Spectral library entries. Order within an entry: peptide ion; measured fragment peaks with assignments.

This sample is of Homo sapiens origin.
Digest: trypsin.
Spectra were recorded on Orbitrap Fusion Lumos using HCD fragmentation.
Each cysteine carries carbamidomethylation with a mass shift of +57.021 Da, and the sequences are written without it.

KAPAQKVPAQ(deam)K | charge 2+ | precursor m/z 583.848
110.071 94
112.087 24
115.086 39
129.066 21
129.102 999 y1-H2O
130.086 123 y1-NH3
136.075 48
141.102 80
147.113 177 y1
155.118 35
169.097 84
175.119 57
178.264 48
182.128 35 b2-H2O
183.113 25 b2-NH3
186.123 33
200.139 59 b2
213.123 19
226.118 22
226.155 52
230.149 18
240.134 58 b5-NH3++
244.165 51
248.160 23
257.160 19
257.197 17
258.145 44 y2-H2O
276.155 37 y2
297.155 60 int PAQ
298.139 23 int PAQ(deam)
341.218 34
347.191 16 y3
425.251 46 int PAQK
435.756 28 y8++
444.245 159 y4
484.282 206 y9++
506.307 23
519.800 29 y10++
520.303 32 y10++ 13C
524.318 94 int PAQKV
543.313 41 y5
595.354 26
671.409 32 y6
692.896 27
697.152 23
697.402 22
782.440 17 y7-NH3
799.468 47 y7
821.450 19
832.143 19
835.469 18
838.154 17
846.483 22
846.812 27
847.152 27
870.501 24 y8
870.833 20
871.168 30
871.505 30
874.493 21
874.826 20
880.501 16
967.556 77 y9
1038.597 18 y10
Match confidence: 99%

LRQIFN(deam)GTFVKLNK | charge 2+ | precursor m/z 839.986
147.113 163 y1
173.128 83
183.113 33
197.165 41
198.124 53
201.087 32
209.092 89
214.155 32 int QI-CO
215.139 32
224.176 42
226.119 161
228.134 75 int LN
228.171 147 int VK
242.150 40 int QI
243.145 56 y2-H2O
244.129 153 y2-NH3
253.166 204 b2-NH3
261.156 479 y2
270.193 111 b2
288.134 83
311.208 35
339.203 74
356.230 57 y3-H2O
357.213 51 y3-NH3
364.199 33
374.240 294 y3
381.225 169 b3-NH3
398.251 60 b3
403.162 37
466.255 37 b8++
483.340 47 a4
485.308 42 y4-NH3
494.310 40 b4-NH3
502.335 154 y4
511.335 66 b4
525.791 41
601.404 56 y5
628.380 38
630.410 100 a5
646.394 75
658.404 189 b5
675.431 34
676.416 128
700.907 113 b12-H2O++
709.912 126 b12++
761.422 38
766.933 41 b13++
767.430 64 b13++ 13C
773.431 999 b6
775.935 44
830.452 66 b7
831.473 90 p-NH3++
906.540 106 y8
913.489 66 b8-H2O
931.500 194 b8
1021.571 44 y9
1034.553 42
1050.575 180 a9
1078.569 349 b9
1149.642 323 a10
1177.636 417 b10
1194.664 142
1305.731 197 b11
1390.818 61
Match confidence: 99%

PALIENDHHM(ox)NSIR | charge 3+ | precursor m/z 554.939
141.102 885 a2
143.118 137
147.113 98
157.134 116 int AL-CO
158.092 50 y1-NH3
169.097 999 b2
171.113 65
173.128 84 int SI-CO
175.119 447 y1
178.053 88
178.264 153
183.149 58
185.128 144 int AL
185.165 84
187.144 66
197.128 54
199.181 419 int LI-CO
201.123 85 int SI
210.025 219
215.139 93 int IE-CO
226.118 61
227.176 105 int LI
243.134 81 int IE
244.165 93
245.113 77
282.181 446 b3
355.191 64 y6-CH4SO++
367.271 63
387.190 92 y6++
423.721 166 y7-CH4SO++
455.719 181 y7++
489.278 119 y4
513.349 50
538.254 56 y9-CH4SO++
570.254 99 y9++
572.315 235 y5-CH4SO
593.771 90
602.777 148 y10-CH4SO++
625.769 88 y10-H2O++
628.236 85
634.776 167 y10++
636.314 142 y5
645.263 126
652.414 72
659.318 224 y11-CH4SO++
691.319 242 y11++
696.330 63
707.352 70
709.375 243 y6-CH4SO
715.861 230 y12-CH4SO++
730.343 52
739.349 64 y12-NH3++
742.372 52
742.866 72
747.860 269 y12++
751.378 252 y13-CH4SO++
773.374 156 y6
781.421 80
783.379 191 y13++
846.435 104 y7-CH4SO
866.350 66
883.369 70
910.434 57 y7
1204.547 62 y10-CH4SO
Match confidence: 99%